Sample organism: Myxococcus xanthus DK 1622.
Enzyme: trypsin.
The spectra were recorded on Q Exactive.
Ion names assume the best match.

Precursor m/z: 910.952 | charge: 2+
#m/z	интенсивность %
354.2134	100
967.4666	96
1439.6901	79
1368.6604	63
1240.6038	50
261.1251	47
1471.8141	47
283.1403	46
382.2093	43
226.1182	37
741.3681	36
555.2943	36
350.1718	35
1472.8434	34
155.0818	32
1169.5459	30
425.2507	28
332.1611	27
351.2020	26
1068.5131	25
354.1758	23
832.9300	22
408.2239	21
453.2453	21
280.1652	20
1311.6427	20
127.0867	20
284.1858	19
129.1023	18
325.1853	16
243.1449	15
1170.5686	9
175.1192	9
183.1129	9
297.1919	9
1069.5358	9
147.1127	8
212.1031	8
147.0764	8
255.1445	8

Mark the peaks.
{"a2": 127.0867, "y1-H2O": 129.1023, "y1": 147.1127, "b2": 155.0818, "b3": 226.1182, "a4": 255.1445, "b4": 283.1403, "int. PAGV": 325.1853, "y3": 351.2020, "a5": 354.2134, "b5": 382.2093, "a6": 425.2507, "b6": 453.2453, "y5": 555.2943, "y6": 741.3681, "y8": 967.4666, "y9": 1068.5131, "y10": 1169.5459, "y11": 1240.6038, "y12": 1311.6427, "y13": 1368.6604, "y14": 1439.6901}

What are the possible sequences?
GPAGVAGAATTPEWGFGFK, confident

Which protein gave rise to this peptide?
DAGKc domain-containing protein (MXAN_7193, Q1CWB7), residues 229 to 247.